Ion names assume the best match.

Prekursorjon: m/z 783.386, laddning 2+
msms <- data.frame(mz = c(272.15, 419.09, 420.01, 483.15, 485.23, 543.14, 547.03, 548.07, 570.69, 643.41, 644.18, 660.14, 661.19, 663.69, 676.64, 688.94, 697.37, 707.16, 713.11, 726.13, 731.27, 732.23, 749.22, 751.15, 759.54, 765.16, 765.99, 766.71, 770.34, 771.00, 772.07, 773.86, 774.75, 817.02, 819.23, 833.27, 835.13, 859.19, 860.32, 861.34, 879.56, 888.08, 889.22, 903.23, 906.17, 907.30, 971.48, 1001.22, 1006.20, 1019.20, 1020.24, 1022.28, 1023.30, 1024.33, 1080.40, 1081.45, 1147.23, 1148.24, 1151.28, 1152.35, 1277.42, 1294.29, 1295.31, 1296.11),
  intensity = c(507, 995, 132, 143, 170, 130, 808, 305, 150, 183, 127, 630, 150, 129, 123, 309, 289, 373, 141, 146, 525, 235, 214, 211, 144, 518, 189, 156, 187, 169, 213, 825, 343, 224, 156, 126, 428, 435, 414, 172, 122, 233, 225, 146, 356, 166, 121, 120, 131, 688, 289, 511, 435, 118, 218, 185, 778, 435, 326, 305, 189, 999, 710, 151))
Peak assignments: 1294.29 = b11; 419.09 = y3; 547.03 = y4; 1147.23 = b10; 1295.31 = b11 13C; 1019.20 = b9; 660.14 = y5; 731.27 = y6; 1022.28 = y8; 272.15 = y2; 859.19 = y7; 1148.24 = b10 13C; 835.13 = b7; 707.16 = b6; 906.17 = b8; 1151.28 = y9; 548.07 = y4 13C; 697.37 = y11^2; 1020.24 = b9 13C; 732.23 = y6 13C; 888.08 = b8-18; 817.02 = b7-18; 1277.42 = b11-17; 907.30 = b8 13C; 661.19 = y5 13C; 420.01 = y3 13C; 1001.22 = b9-18
Candidate: TALEEYQALQM[Oxidation]PR - 0.99
Elemental formula: C67H108N18O23S
Calculated monoisotopic mass: 1564.7555 Da
Explained intensity: 60%
Backbone bonds with an ion: 9 of 12
Source protein: FAD-binding domain-containing protein (KP509_31G037200, A0A8T2QXV4)
Position in protein: 351-363
Taxon: Ceratopteris richardii
Measured neutral mass: 1564.757 Da
Residues whose order the peaks leave open: T1-A2, L3-E4, P12-R13

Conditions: Organism(s): Ceratopteris richardii. Experimental condition: run type: fraction series; material: frond extract; extract: native extract, size exclusion chromatography. Protease: trypsin. The instrument was Orbitrap Fusion. Low-resolution MS/MS; allow 0.5 m/z on fragment masses.